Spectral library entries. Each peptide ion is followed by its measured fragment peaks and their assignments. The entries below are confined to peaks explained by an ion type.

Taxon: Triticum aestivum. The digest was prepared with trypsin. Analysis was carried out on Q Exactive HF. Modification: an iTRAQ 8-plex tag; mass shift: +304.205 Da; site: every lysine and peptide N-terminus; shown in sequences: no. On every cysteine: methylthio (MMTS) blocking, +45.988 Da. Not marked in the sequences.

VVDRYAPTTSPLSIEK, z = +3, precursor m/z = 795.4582
136.075 37 Y immonium
387.739 24 b4^2
404.278 68 b1
451.313 100 y1
504.790 23 b6^2
580.357 62 y2
618.372 29 b3
693.437 46 y3
697.877 43 b10^2
698.378 48 b10^2 iso1
780.471 52 y4
837.449 45 b13-H2O^2
990.608 58 y6
1008.568 47 b6
1394.749 32 b10
Confidence: secure, 99%

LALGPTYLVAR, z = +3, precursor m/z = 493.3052
112.087 3 R-NH3 immonium
127.086 11 int. GP-CO
136.075 23 Y immonium
143.118 2 int. LG-CO
155.081 8 int. GP
157.133 3 int. AL-CO
158.092 8 y1-NH3
171.112 12 int. LG
175.119 26 y1
181.097 8 int. PT-H2O
185.128 2 int. AL
199.107 8 int. PT
213.159 3 int. LV
229.129 11 y2-NH3
237.122 5 int. TY-CO
238.118 8 int. GPT-H2O
246.156 12 y2
247.107 4 int. TY-H2O
249.159 5 int. YL-CO
256.129 5 int. GPT
265.118 5 int. TY
277.154 8 int. YL
328.197 5 y3-NH3
344.160 4 int. PTY-H2O
345.223 22 y3
352.706 2 y6-H2O^2
360.190 3 int. TYL-H2O
362.170 4 int. PTY
376.220 3 int. YLV
378.200 4 int. TYL
390.297 11 a1
410.238 6 y7^2
418.292 85 b1
441.280 3 y4-NH3
458.307 38 y4
461.335 9 a2
475.253 2 int. PTYL
489.330 100 b2
574.417 4 a3
602.413 17 b3
621.371 45 y5
659.434 23 b4
704.403 2 y6-H2O
722.418 36 y6
801.458 6 y7-H2O
819.470 27 y7
839.524 4 b6-H2O
858.478 8 y8-H2O
876.492 27 y8
989.569 4 y9
Confidence: secure, 99%